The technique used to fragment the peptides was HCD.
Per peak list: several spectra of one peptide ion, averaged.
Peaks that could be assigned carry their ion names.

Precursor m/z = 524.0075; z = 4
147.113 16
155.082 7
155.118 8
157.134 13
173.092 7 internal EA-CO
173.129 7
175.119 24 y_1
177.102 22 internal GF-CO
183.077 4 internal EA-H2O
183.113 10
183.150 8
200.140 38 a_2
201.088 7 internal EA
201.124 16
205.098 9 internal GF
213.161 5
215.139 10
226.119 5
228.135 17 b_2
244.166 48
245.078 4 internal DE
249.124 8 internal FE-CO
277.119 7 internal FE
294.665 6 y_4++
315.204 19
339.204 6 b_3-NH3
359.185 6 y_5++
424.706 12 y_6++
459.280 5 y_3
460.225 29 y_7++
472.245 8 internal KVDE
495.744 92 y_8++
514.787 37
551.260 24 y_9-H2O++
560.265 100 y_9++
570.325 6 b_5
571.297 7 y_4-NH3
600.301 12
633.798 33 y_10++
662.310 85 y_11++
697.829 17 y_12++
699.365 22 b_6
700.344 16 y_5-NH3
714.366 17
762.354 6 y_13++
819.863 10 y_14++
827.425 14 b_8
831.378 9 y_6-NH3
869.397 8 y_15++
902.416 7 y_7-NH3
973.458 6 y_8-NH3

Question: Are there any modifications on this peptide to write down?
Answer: Nope.

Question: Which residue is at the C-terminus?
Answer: Arginine [R].

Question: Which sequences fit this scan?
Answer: NIKVDEAGFEAAMEEQRR (prob. 0.99)

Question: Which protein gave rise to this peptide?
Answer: Alanine--tRNA ligase (alaS, P00957), residues 417 to 434.

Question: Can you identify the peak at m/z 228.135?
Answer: It is b_2 at m/z 228.135: the first 2 residues (NI), charge 1+.

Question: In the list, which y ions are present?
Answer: y1, y3, y4, y5, y6, y7, y8, y9, y10, y11, y12, y13, y14 and y15.

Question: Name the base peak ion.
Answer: The ion y_9++ gives the peak at m/z 560.265; it corresponds to the last 9 residues (EAAMEEQRR), charge 2+.